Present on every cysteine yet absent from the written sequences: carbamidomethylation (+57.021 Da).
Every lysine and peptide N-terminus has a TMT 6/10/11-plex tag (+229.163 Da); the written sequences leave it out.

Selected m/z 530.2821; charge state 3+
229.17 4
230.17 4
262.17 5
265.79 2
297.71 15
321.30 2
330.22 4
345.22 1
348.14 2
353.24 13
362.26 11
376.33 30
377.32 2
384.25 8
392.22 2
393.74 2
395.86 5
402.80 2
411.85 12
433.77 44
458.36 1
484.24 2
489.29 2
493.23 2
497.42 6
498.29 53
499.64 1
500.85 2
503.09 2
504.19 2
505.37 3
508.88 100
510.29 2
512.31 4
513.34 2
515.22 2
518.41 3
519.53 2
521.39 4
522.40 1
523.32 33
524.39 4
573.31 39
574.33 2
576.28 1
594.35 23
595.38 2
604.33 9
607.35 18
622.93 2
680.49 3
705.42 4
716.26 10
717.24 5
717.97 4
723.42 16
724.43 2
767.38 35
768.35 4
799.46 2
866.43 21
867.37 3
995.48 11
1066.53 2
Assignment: SSEAYVEAM[+15.9949]K
Reliability: near certain
Modifications: oxidation on M9; Molecular formula: C63[13C]8H115N13[15N]2O23S; Monoisotopic mass: 1587.8220 Da; Cleavages seen: 6 of 9; Organism: Homo sapiens; Observed mass: 1587.824 Da; Residues the ladder does not order: S1-A4
Peak identities:
- 498.29: b7^2
- 433.77: b6^2
- 767.38: b5
- 523.32: y2
- 376.33: y1
- 594.35: y3
- 866.43: b6
- 607.35: b9^2
- 723.42: y4
- 297.71: y3^2
- 411.85: y5^2
- 362.26: y4^2
- 995.48: b7
- 604.33: b4
- 384.25: b5^2
- 262.17: y2^2
- 524.39: y2 iso1
- 768.35: b5 iso1
- 705.42: y4-H2O
- 867.37: b6 iso1
- 484.24: y6-H2O^2
- 595.38: y3 iso1
- 489.29: b7-H2O^2
- 377.32: y1 iso1
- 724.43: y4 iso1
- 1066.53: b8

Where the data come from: The sample derives from Homo sapiens. The sample: run type: fraction series; strain: Jurkat; material: cells; health: T-cell acute lymphoblastic leukemia cell line; time: 4 hours; tmt channels: vehicle (DMSO) x3, ALV1 1 µM, ALV2 1 µM; fraction: 7. Digestion enzyme: trypsin. Spectra were acquired by CID fragmentation; the instrument was Orbitrap Fusion Lumos. The fragment scans are low resolution (about ±0.5 m/z).